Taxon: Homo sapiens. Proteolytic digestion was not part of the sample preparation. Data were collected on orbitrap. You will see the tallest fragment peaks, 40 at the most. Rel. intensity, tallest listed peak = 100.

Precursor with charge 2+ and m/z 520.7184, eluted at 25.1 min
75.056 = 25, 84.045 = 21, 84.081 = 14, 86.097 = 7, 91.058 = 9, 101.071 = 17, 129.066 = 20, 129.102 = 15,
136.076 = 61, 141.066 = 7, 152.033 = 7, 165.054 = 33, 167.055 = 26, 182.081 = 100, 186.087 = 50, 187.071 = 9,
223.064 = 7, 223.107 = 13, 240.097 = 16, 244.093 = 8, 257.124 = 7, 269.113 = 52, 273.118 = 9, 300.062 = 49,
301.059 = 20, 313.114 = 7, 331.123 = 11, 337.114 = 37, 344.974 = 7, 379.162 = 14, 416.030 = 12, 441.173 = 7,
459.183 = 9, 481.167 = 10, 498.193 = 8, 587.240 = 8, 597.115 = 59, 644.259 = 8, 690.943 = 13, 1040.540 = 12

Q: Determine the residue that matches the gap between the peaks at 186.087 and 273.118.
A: Taking the difference yields 87.031, in agreement with serine (S), residue mass 87.032.

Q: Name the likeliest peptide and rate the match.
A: GQSGGEQQSY [98%]

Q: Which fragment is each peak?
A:
84.045 → immonium E-H2O
101.071 → immonium Q
136.076 → immonium Y
182.081 → y1
186.087 → b2
244.093 → internal GGE
269.113 → y2
273.118 → b3
313.114 → b4-NH3
331.123 → internal SGGE
379.162 → y3-H2O
498.193 → b6-H2O
644.259 → b7

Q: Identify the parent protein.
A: TATA-binding protein-associated factor 2N (TAF15, Q92804), residues 8 to 17.

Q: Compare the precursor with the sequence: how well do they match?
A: We calculate m/z 520.7176, so the error is +1.5 ppm.